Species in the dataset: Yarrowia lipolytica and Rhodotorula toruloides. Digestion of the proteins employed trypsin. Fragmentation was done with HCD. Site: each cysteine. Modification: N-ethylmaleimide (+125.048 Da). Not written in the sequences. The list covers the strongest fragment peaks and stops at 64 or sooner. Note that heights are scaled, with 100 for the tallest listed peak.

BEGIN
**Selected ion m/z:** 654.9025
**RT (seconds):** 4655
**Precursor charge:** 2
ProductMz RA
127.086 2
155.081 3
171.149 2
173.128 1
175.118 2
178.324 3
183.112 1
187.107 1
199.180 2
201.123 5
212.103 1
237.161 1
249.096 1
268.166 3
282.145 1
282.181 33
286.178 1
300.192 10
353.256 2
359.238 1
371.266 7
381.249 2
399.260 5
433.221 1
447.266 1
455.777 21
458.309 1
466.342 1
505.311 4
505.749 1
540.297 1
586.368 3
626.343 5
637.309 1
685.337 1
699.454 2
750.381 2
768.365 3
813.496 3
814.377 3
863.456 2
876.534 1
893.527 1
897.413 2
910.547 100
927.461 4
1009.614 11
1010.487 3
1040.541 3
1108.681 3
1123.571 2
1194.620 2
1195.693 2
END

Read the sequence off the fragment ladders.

The precursor, m/z 654.9025 with charge state 2+, has neutral mass 1307.790 Da.

y ions: C-terminus first, starting mass water plus a proton (19.018):
y1 175.118: +156.100 = R
y3 359.238: +184.120 = perhaps A + L/I (order unknown)
y4 458.309: +99.071 = V
y5 586.368: +128.059 = Q
y6 699.454: +113.086 = L/I
y7 813.496: +114.042 = N
y8 910.547: +97.051 = P
y9 1009.614: +99.067 = V
y10 1108.681: +99.067 = V
MH+ - last y ion: 200.12 = perhaps L/I + S, or T + V (order unknown)

Beginning at a proton (1.007), read the b ions from the N-terminus:
b2 201.123: +200.116 = perhaps L/I + S, or T + V (order unknown)
b3 300.192: +99.069 = V
b4 399.260: +99.068 = V

Sequence with mass gaps: [gap 200.116]VVPNLQV[gap 184.120]R. Each L may be isoleucine.

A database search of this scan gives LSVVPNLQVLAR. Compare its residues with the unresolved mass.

LS accounts for the 200.116 gap (calc. 200.116).
LA accounts for the 184.120 gap (calc. 184.121).
Whole peptide: calculated 1307.793 Da, measured 1307.790.

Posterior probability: 99%
Assigned peaks: 173.128 = a2; 175.118 = y1; 183.112 = b2-H2O; 187.107 = SV internal; 201.123 = b2; 212.103 = PN internal; 268.166 = SVV-H2O internal; 282.181 = b3-H2O; 286.178 = SVV internal; 300.192 = b3; 359.238 = y3; 371.266 = a4; 381.249 = b4-H2O; 399.260 = b4; 447.266 = y8-NH3^2+; 455.777 = y8^2+; 458.309 = y4; 505.311 = y9^2+; 586.368 = y5; 699.454 = y6; 813.496 = y7; 893.527 = y8-NH3; 910.547 = y8; 1009.614 = y9; 1108.681 = y10